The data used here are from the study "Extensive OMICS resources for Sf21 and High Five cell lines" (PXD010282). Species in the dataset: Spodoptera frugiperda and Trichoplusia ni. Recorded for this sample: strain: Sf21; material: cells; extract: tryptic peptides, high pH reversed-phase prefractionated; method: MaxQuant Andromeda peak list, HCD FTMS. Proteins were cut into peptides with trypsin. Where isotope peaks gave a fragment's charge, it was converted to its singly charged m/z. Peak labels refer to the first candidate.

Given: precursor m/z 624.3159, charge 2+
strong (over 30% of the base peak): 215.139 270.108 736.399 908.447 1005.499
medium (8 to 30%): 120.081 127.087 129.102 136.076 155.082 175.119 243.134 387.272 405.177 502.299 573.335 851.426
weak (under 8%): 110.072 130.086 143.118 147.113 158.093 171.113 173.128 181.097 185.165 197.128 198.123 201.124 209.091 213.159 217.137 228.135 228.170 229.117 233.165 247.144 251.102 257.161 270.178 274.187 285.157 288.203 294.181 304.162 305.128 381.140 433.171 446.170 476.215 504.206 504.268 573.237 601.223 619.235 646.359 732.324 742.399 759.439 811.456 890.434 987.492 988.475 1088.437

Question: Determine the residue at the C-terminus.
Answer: R (arginine).

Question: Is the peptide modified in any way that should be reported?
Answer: No, there is none to report.

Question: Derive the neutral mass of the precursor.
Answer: Computed: 1246.617 Da. Method: (m/z − 1.00728) × 2.

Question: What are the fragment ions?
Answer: 175.12 [y1 +R], 274.19 [y2 +V], 387.27 [y3 +L], 502.30 [y4 +D], 573.34 [y5 +A], 736.40 [y6 +Y], 851.43 [y7 +D], 908.45 [y8 +G], 1005.50 [y9 +P], 243.13 [b2 +LE], 158.09 [y1-17], 257.16 [y2-17], 890.43 [y8-18], 987.49 [y9-18], 988.48 [y9-17], 215.14 [a2], 127.09 [int(PG-28)], 155.08 [int(PG)], 185.17 [int(LV-28)], 201.12 [int(DL-28)], 213.16 [int(LV)], 229.12 [int(DL)], 270.11 [int(PGD)], 433.17 [int(PGDY)], 504.21 [int(PGDYA)], 619.24 [int(PGDYAD)], 136.08 [imm(Y)]

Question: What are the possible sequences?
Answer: LEPGDYADLVR, near certain, 99%

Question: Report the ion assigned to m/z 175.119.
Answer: m/z 175.119 is due to y1, that is, the last residue (R), charge 1+.

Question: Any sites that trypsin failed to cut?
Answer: It has none.

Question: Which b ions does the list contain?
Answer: b2.

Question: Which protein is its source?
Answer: Protein mini spindles isoform X1 (LOC118270971, A0A9R0DS53, Spodoptera frugiperda), residues 314 to 324; it is shared, with other genes numbering 3.